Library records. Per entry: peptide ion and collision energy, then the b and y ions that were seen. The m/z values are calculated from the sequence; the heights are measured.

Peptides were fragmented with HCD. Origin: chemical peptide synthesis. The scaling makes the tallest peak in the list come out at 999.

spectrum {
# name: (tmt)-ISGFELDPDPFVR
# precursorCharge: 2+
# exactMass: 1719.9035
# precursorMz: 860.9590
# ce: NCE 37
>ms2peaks
• (175.12 110) <y1>
• (274.19 10) <y2>
• (343.25 110) <b1>
• (430.29 50) <b2>
• (487.31 40) <b3>
• (518.31 999) <y4>
• (634.38 50) <b4>
• (730.39 200) <y6>
• (763.42 110) <b5>
• (876.50 40) <b6>
• (991.53 270) <b7>
• (1203.61 90) <b9>
• (1378.66 20) <y12>
}

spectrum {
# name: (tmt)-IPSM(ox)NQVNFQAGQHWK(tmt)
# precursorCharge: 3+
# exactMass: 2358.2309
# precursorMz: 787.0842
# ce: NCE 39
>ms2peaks
• (343.25 929) <b1>
• (350.21 260) <y3^2>
• (376.28 749) <y1>
• (440.31 30) <b2>
• (442.75 50) <y5^2>
• (478.27 80) <y6^2>
• (527.34 230) <b3>
• (542.30 40) <y7^2>
• (562.36 999) <y2>
• (615.83 50) <y8^2>
• (672.85 40) <y9^2>
• (674.37 200) <b4>
• (699.41 440) <y3>
• (722.39 30) <y10^2>
• (788.42 100) <b5>
• (827.47 50) <y4>
• (884.49 240) <y5>
• (916.48 110) <b6>
• (955.53 230) <y6>
• (1015.54 50) <b7>
• (1083.59 50) <y7>
• (1129.59 40) <b8>
• (1230.66 60) <y8>
• (1344.70 60) <y9>
}

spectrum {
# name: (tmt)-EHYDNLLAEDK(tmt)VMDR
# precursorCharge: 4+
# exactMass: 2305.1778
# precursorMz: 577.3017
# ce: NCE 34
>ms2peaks
• (175.12 649) <y1>
• (248.64 220) <b2^2>
• (330.17 70) <b3^2>
• (359.21 410) <b1>
• (387.68 899) <b4^2>
• (421.19 30) <y3>
• (439.26 450) <y5^2>
• (444.71 919) <b5^2>
• (496.27 909) <b2>
• (496.77 160) <y6^2>
• (501.25 180) <b6^2>
• (561.29 260) <y7^2>
• (596.81 999) <y8^2>
• (653.36 789) <y9^2>
• (659.34 120) <b3>
• (709.90 190) <y10^2>
• (766.92 130) <y11^2>
• (774.36 160) <b4>
• (824.43 110) <y12^2>
• (877.51 30) <y5>
• (888.40 240) <b5>
• (1001.49 40) <b6>
• (1192.62 40) <y8>
}

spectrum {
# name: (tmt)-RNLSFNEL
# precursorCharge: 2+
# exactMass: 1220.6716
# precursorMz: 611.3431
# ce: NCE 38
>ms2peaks
• (132.10 150) <y1>
• (261.14 30) <y2>
• (350.72 260) <b4^2>
• (375.19 40) <y3>
• (386.27 100) <b1>
• (424.25 230) <b5^2>
• (481.27 999) <b6^2>
• (500.31 60) <b2>
• (522.26 10) <y4>
• (545.80 969) <b7^2>
• (613.40 60) <b3>
• (700.43 130) <b4>
• (847.50 140) <b5>
• (961.54 220) <b6>
• (1090.58 50) <b7>
}

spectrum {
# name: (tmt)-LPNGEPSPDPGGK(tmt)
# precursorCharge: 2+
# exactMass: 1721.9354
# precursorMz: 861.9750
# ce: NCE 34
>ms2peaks
• (343.25 350) <b1>
• (376.28 30) <y1>
• (400.23 10) <y6^2>
• (433.30 30) <y2>
• (490.32 20) <y3>
• (492.27 20) <y8^2>
• (554.35 30) <b3>
• (587.37 999) <y4>
• (611.37 20) <b4>
• (690.85 90) <y12^2>
• (740.41 170) <b5>
• (799.45 90) <y6>
• (886.48 20) <y7>
• (924.50 20) <b7>
• (983.54 140) <y8>
• (1136.58 150) <b9>
• (1169.60 10) <y10>
• (1380.70 50) <y12>
}

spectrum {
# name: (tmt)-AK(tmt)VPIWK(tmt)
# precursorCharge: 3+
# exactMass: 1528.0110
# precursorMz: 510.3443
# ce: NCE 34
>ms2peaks
• (301.21 50) <b1>
• (329.74 300) <b2^2>
• (376.28 190) <y1>
• (379.27 999) <b3^2>
• (386.75 60) <y4^2>
• (427.80 50) <b4^2>
• (484.34 370) <b5^2>
• (562.36 420) <y2>
• (577.38 80) <b6^2>
• (614.91 90) <y6^2>
• (658.47 50) <b2>
• (675.44 80) <y3>
• (757.53 70) <b3>
• (772.49 509) <y4>
• (871.56 30) <y5>
• (967.67 20) <b5>
}

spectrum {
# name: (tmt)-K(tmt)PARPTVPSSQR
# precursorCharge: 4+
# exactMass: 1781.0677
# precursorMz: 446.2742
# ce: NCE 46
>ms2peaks
• (175.12 939) <y1>
• (287.65 50) <y5^2>
• (294.22 460) <b1^2>
• (303.18 130) <y2>
• (304.54 70) <b4^3>
• (342.74 50) <b2^2>
• (378.26 280) <b3^2>
• (390.21 180) <y3>
• (403.60 50) <b7^3>
• (456.31 80) <b4^2>
• (464.96 30) <b9^3>
• (477.24 500) <y4>
• (555.36 80) <b6^2>
• (574.29 999) <y5>
• (587.43 190) <b1>
• (598.33 90) <y11^2>
• (673.36 90) <y6>
• (740.46 40) <b10^2>
• (774.41 90) <y7>
• (871.46 360) <y8>
}

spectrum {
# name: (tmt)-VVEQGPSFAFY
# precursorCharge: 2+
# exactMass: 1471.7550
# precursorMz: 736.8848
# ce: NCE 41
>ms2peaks
• (182.08 200) <y1>
• (329.15 110) <y2>
• (329.24 380) <b1>
• (428.31 390) <b2>
• (557.35 749) <b3>
• (685.41 769) <b4>
• (742.43 999) <b5>
• (926.51 460) <b7>
• (1073.58 100) <b8>
• (1144.62 40) <b9>
}

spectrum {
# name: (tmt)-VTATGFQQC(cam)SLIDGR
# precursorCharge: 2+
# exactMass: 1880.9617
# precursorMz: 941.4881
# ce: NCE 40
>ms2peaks
• (175.12 150) <y1>
• (232.14 999) <y2>
• (329.24 320) <b1>
• (347.17 70) <y3>
• (430.29 210) <b2>
• (460.25 30) <y4>
• (501.32 130) <b3>
• (573.34 30) <y5>
• (602.37 100) <b4>
• (659.39 230) <b5>
• (806.46 160) <b6>
• (820.40 40) <y7>
• (934.52 90) <b7>
• (948.46 20) <y8>
• (1062.58 30) <b8>
• (1076.52 20) <y9>
• (1222.61 10) <b9>
• (1223.58 20) <y10>
• (1280.61 40) <y11>
• (1381.65 30) <y12>
• (1452.69 20) <y13>
• (1553.74 30) <y14>
}

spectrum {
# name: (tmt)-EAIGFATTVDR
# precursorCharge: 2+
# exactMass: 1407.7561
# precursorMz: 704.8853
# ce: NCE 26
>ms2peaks
• (175.12 999) <y1>
• (290.15 30) <y2>
• (359.21 390) <b1>
• (389.21 20) <y3>
• (430.25 330) <b2>
• (490.26 20) <y4>
• (543.33 330) <b3>
• (591.31 50) <y5>
• (600.36 140) <b4>
• (662.35 90) <y6>
• (747.42 170) <b5>
• (809.42 50) <y7>
• (818.46 170) <b6>
• (866.44 410) <y8>
• (919.51 110) <b7>
• (979.52 210) <y9>
• (1020.56 80) <b8>
• (1050.56 310) <y10>
• (1119.62 50) <b9>
• (1234.65 639) <b10>
}

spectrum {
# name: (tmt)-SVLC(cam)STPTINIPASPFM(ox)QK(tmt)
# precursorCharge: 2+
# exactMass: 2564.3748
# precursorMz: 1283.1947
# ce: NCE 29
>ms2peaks
• (317.20 60) <b1>
• (376.28 210) <y1>
• (416.27 220) <b2>
• (504.33 160) <y2>
• (529.35 200) <b3>
• (651.37 30) <y3>
• (689.39 220) <b4>
• (776.42 250) <b5>
• (877.47 809) <b6>
• (895.49 270) <y5>
• (982.52 130) <y6>
• (1053.56 40) <y7>
• (1075.57 160) <b8>
• (1150.61 999) <y8>
• (1188.65 320) <b9>
• (1263.70 120) <y9>
• (1302.69 390) <b10>
• (1377.74 230) <y10>
• (1415.78 709) <b11>
• (1490.82 40) <y11>
• (1583.87 50) <b13>
• (1670.90 110) <b14>
• (1688.92 240) <y13>
}

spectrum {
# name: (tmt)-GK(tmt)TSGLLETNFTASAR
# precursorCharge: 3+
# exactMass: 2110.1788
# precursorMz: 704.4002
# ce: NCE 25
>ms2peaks
• (501.82 999) <b6^2>
• (558.36 999) <b7^2>
• (622.88 999) <b8^2>
• (673.41 500) <b9^2>
• (730.43 500) <b10^2>
• (867.43 500) <y8>
• (996.47 500) <y9>
}